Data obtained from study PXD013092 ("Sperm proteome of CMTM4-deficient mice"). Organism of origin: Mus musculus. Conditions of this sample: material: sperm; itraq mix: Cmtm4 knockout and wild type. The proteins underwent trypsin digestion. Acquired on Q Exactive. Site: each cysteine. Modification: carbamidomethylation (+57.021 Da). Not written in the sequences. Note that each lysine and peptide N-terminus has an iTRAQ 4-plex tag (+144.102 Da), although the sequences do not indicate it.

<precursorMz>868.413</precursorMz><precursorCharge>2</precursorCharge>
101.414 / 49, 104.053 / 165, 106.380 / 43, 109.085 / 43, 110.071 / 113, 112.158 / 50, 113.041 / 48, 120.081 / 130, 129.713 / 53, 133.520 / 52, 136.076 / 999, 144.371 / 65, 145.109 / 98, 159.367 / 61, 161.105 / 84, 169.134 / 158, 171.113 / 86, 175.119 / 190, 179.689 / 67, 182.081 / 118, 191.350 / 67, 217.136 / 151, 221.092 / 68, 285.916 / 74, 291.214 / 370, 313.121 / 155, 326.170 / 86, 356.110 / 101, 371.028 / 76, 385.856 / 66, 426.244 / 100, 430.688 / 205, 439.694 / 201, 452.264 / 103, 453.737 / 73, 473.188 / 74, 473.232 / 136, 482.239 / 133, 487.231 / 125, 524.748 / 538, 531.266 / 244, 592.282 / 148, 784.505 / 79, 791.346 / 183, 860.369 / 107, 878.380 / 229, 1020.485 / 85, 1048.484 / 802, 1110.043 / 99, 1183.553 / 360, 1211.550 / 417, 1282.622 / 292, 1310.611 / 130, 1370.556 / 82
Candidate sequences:
1. RDDMESLGYVLMY - 0.99
Mods: only the fixed ones
Molecular formula: C73[13C]3H118N17[15N]O24S2
Monoisotopic mass: 1734.8079 Da
Explained intensity: 64%
Cleavages seen: 8 of 12
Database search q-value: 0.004
Organism: Mus musculus
Observed mass: 1734.811 Da
Stretches of unproven order: R1-D3, M4-E5, L7-G8
Ion assignments: 104.053 (M immonium) | 136.076 (Y immonium) | 145.109 (intact tag) | 171.113 (internal LG) | 182.081 (y1) | 221.092 (internal GY) | 313.121 (y2) | 430.688 (b6-H2O 2+) | 439.694 (b6 2+) | 487.231 (b7-H2O 2+) | 524.748 (b8 2+) | 531.266 (b3) | 791.346 (b5) | 860.369 (b6-H2O) | 878.380 (b6) | 1020.485 (a8) | 1048.484 (b8) | 1183.553 (a9) | 1211.550 (b9) | 1282.622 (a10) | 1310.611 (b10)